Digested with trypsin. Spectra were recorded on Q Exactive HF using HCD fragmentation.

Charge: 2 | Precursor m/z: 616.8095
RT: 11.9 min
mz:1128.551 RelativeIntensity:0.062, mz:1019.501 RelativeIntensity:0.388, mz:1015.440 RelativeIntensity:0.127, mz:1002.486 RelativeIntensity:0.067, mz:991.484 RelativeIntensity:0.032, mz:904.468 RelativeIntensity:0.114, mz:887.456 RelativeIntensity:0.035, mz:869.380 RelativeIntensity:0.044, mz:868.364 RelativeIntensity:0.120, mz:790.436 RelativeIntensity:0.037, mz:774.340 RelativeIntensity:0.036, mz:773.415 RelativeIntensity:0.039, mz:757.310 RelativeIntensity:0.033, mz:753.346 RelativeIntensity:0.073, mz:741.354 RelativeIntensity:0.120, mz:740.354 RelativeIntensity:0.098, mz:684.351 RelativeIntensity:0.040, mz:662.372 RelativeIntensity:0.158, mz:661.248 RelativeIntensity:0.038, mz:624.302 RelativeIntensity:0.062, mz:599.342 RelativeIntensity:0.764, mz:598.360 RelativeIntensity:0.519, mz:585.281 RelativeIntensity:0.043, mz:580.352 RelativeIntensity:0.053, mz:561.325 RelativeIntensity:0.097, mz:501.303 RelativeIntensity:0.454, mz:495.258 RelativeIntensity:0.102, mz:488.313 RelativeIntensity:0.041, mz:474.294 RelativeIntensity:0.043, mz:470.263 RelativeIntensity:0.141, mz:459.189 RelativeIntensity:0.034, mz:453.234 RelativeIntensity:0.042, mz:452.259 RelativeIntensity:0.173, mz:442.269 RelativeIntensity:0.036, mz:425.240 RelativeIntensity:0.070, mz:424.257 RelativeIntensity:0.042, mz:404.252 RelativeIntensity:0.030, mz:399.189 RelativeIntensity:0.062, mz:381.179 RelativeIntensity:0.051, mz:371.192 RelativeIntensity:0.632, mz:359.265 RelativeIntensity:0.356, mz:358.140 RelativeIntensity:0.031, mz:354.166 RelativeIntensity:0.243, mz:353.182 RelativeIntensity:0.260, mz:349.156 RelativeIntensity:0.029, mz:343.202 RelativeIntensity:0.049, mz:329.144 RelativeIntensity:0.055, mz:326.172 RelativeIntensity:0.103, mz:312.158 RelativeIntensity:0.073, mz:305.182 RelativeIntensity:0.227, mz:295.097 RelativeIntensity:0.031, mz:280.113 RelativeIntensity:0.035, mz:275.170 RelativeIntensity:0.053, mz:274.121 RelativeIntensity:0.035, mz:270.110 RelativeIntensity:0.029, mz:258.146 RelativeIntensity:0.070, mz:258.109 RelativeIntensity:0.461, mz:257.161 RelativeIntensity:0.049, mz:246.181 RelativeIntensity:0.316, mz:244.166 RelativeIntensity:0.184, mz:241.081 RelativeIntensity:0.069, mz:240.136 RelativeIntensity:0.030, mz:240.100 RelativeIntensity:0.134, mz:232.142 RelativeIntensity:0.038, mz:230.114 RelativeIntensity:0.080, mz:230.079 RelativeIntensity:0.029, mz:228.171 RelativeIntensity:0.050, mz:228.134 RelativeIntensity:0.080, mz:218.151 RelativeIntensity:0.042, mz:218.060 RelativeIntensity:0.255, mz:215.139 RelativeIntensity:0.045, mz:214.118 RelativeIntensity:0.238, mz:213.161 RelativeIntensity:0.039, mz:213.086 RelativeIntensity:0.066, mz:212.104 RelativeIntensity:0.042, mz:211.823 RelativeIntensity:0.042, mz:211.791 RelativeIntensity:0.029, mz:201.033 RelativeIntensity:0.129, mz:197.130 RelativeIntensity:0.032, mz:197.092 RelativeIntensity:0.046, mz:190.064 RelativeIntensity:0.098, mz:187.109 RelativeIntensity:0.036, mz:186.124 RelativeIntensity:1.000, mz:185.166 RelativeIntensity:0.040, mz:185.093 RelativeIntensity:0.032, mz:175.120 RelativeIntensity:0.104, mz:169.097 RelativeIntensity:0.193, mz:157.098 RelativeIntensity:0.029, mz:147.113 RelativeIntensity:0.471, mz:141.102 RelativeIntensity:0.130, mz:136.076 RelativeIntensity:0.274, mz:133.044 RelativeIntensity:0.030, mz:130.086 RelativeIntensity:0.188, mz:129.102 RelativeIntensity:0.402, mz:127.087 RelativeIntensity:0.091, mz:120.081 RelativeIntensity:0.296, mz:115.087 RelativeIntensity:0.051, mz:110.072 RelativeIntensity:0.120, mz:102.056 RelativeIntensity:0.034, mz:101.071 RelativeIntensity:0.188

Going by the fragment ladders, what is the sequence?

The 2+ precursor at m/z 616.8095 corresponds to a neutral mass of 1231.604 Da.

y ions read from the C-terminal end; the starting point is water plus a proton (19.018):
y1 147.113: +128.095 = K
y2 246.181: +99.068 = V
y3 359.265: +113.084 = L/I
y4 474.294: +115.029 = D
y5 561.325: +87.031 = S
y6 662.372: +101.047 = T
y7 790.436: +128.064 = Q
y8 904.468: +114.032 = N
y9 1019.501: +115.033 = D
How far from the last y ion to MH+? 213.11 = a mass that would fit G + R, or N + V

Take a proton (1.007) as the start and read the b series from the N-terminus:
b2 214.118: +213.111 = a mass that would fit G + R, or N + V
b3 329.144: +115.026 = D

Combined: [gap 213.111]DNQTSDLVK. These steps give only the mass of each gap. L = Leu or Ile.

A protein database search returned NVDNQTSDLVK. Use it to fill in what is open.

The gap of 213.111 is NV, calculated 213.111.
Whole peptide: calculated 1231.604 Da, measured 1231.604.

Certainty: confident, 99%
Peak labels: 101.071: imm(Q), 129.102: y1-H2O, 130.086: y1-NH3, 147.113: y1, 186.124: a2, 197.092: b2-NH3, 214.118: b2, 228.171: y2-H2O, 246.181: y2, 329.144: b3, 359.265: y3, 474.294: y4, 561.325: y5, 662.372: y6, 790.436: y7, 904.468: y8, 1019.501: y9